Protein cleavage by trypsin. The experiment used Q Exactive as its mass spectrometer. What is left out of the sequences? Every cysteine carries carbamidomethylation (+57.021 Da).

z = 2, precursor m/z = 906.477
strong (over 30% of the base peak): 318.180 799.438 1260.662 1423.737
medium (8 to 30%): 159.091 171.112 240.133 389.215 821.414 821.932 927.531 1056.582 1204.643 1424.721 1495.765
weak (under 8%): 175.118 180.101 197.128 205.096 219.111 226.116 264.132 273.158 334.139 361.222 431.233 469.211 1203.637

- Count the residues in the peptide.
  It has 16 residues.

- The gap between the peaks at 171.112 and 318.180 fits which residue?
  Difference 147.068, in line with phenylalanine (F) (residue mass 147.068).

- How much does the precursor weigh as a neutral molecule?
  Subtract 1.00728 from the m/z and multiply the result by 2: 1810.939 Da.

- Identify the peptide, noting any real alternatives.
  {"GIFAYGFEKPSAIQQR": 0.99}

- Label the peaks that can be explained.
  b2 = 171.112 | y1 = 175.118 | int GF = 205.096 | int FA = 219.111 | b3 = 318.180 | int GFE = 334.139 | a4 = 361.222 | b4 = 389.215 | y3 = 431.233 | y7 = 799.438 | y14²⁺ = 821.414 | y8 = 927.531 | y9 = 1056.582 | y10 = 1203.637 | y10 iso1 = 1204.643 | y11 = 1260.662 | y12 = 1423.737